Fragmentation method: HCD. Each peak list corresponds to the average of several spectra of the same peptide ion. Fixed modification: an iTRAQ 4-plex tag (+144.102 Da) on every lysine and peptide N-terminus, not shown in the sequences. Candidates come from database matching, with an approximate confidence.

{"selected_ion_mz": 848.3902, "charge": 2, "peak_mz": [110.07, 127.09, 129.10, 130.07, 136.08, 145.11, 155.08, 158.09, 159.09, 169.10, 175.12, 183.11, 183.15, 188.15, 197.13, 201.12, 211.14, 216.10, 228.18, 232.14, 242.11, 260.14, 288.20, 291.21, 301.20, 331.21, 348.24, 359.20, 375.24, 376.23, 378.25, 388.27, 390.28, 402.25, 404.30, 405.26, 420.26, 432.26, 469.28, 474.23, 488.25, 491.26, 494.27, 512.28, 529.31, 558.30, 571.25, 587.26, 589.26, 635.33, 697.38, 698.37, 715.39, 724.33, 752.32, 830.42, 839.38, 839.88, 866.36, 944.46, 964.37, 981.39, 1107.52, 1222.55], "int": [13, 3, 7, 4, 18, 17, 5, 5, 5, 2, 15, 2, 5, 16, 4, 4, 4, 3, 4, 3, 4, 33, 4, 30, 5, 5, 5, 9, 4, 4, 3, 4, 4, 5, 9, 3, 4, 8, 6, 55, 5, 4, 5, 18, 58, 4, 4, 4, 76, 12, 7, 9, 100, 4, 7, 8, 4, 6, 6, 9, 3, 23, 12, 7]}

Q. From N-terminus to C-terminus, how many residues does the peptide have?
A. 13 residues.

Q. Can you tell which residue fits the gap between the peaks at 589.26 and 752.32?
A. The residue mass of tyrosine (Y) is 163.06, which matches the gap of 163.06.

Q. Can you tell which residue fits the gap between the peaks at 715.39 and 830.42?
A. Taking the difference yields 115.03, in agreement with aspartate (D), residue mass 115.03.

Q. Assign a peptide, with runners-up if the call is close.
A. DVDDYNDWPGSLR [99%]

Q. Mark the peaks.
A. 127.09 -> internal PG-CO; 136.08 -> imm Y; 145.11 -> cleaved tag; 155.08 -> internal PG; 158.09 -> y1-NH3; 159.09 -> imm W; 175.12 -> y1; 183.11 -> internal SL-H2O; 201.12 -> internal SL; 232.14 -> a1; 242.11 -> internal PGS; 260.14 -> b1; 288.20 -> y2; 331.21 -> a2; 359.20 -> b2; 375.24 -> y3; 432.26 -> y4; 474.23 -> b3; 512.28 -> y5-NH3; 529.31 -> y5; 571.25 -> b4-H2O; 589.26 -> b4; 697.38 -> y6-H2O; 698.37 -> y6-NH3; 715.39 -> y6; 724.33 -> a5; 752.32 -> b5; 830.42 -> y7; 839.38 -> prec-H2O++; 839.88 -> prec-NH3++; 866.36 -> b6; 944.46 -> y8; 964.37 -> b7-NH3; 981.39 -> b7; 1107.52 -> y9; 1222.55 -> y10

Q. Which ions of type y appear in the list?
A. y1, y2, y3, y4, y5, y6, y7, y8, y9 and y10.

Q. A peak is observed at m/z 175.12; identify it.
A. What appears at m/z 175.12 is y1, namely the last residue (R), charge 1+.